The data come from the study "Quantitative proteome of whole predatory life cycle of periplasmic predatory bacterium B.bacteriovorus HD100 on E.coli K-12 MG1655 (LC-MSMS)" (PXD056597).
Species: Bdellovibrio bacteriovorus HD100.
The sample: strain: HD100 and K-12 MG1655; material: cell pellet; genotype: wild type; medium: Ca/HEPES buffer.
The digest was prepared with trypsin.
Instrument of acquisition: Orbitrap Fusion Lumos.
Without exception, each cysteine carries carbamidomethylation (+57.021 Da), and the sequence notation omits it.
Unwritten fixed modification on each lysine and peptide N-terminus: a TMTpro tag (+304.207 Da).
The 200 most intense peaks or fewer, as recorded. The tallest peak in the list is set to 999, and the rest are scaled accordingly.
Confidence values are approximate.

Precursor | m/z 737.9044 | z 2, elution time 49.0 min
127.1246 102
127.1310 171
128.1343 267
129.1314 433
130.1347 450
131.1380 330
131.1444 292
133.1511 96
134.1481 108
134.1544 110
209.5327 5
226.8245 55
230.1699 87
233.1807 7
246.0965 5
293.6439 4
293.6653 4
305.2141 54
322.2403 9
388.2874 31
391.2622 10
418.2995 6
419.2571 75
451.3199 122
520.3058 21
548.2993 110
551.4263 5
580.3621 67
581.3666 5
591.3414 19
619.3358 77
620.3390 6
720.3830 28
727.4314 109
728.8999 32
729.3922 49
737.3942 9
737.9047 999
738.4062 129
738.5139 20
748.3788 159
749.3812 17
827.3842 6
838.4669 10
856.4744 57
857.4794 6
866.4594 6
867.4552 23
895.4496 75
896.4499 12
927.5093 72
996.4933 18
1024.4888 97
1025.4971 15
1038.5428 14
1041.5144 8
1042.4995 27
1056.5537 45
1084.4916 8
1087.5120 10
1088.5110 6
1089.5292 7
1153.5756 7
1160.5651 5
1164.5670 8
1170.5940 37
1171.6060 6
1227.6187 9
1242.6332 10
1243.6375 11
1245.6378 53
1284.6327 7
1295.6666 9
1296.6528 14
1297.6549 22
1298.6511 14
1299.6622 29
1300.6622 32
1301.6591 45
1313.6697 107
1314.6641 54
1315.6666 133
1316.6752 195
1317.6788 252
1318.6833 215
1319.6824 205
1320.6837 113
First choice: NEAEFEK
Confidence: confident
Modifications: only the fixed ones | Calculated monoisotopic mass: 1473.7961 Da | Mass error: -1.2 ppm | Intensity explained: 72% | Bond coverage: 6 of 6 | Organism: Bdellovibrio bacteriovorus | Measured neutral mass: 1473.794 Da
Labelled peaks:
mz,ion
127.1246,tag reporter
127.1310,tag reporter
128.1343,tag reporter
129.1314,tag reporter
130.1347,tag reporter
131.1380,tag reporter
131.1444,tag reporter
133.1511,tag reporter
134.1481,tag reporter
134.1544,tag reporter
305.2141,whole tag
391.2622,a1
419.2571,b1
451.3199,y1
520.3058,a2
548.2993,b2
580.3621,y2
581.3666,y2+i
591.3414,a3
619.3358,b3
620.3390,b3+i
720.3830,a4
727.4314,y3
728.8999,precursor-H2O(2+)
729.3922,precursor-NH3(2+)
737.9047,precursor(2+)
738.4062,precursor(2+)+i
748.3788,b4
749.3812,b4+i
838.4669,y4-H2O
856.4744,y4
857.4794,y4+i
867.4552,a5
895.4496,b5
896.4499,b5+i
927.5093,y5
996.4933,a6
1024.4888,b6
1025.4971,b6+i
1038.5428,y6-H2O
1056.5537,y6